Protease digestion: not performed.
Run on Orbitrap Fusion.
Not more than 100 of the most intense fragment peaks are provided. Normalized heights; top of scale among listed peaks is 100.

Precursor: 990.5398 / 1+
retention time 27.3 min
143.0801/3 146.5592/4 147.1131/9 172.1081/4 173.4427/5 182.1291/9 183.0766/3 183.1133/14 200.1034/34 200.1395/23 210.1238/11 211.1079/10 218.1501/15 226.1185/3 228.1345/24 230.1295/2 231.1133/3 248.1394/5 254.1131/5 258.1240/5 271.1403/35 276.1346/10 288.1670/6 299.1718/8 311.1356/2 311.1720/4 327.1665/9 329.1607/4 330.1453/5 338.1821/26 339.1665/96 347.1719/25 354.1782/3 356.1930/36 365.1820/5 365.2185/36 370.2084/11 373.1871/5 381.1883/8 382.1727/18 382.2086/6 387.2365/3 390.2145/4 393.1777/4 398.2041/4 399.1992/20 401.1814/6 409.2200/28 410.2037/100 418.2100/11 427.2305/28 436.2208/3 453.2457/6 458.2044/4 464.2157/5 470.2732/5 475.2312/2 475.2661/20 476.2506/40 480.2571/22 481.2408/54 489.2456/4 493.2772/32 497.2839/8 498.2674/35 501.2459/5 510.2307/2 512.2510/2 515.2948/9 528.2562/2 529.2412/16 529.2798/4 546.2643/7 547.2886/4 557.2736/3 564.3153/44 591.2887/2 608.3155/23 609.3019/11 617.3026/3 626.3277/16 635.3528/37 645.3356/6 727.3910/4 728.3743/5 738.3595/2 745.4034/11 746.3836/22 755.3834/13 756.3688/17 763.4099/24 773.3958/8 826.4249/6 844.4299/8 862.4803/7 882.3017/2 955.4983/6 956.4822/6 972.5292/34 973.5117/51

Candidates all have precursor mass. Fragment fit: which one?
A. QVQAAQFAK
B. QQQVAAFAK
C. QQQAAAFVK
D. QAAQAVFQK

Answer: A, QVQAAQFAK. b and y ions with a match: 15 for A, 7 for B, 3 for C and 6 for D.

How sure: 0.99
What each peak is: 143.0801 internal AA, 147.1131 y1, 172.1081 internal QA-CO, 200.1034 internal QA, 200.1395 a2, 218.1501 y2, 228.1345 b2, 248.1394 internal QF-CO, 271.1403 internal QAA, 276.1346 internal QF, 299.1718 internal VQA, 347.1719 internal AQF, 356.1930 b3, 365.2185 y3, 370.2084 internal VQAA, 399.1992 internal QAAQ, 409.2200 b4-H2O, 410.2037 b4-NH3, 418.2100 internal AAQF, 427.2305 b4, 470.2732 a5, 475.2661 y4-H2O, 476.2506 y4-NH3, 480.2571 b5-H2O, 481.2408 b5-NH3, 493.2772 y4, 498.2674 b5, 547.2886 y5-NH3, 564.3153 y5, 608.3155 b6-H2O, 609.3019 b6-NH3, 626.3277 b6, 635.3528 y6, 745.4034 a7, 746.3836 y7-NH3, 755.3834 b7-H2O, 756.3688 b7-NH3, 763.4099 y7, 773.3958 b7, 826.4249 b8-H2O, 844.4299 b8, 862.4803 y8, 972.5292 parent-H2O, 973.5117 parent-NH3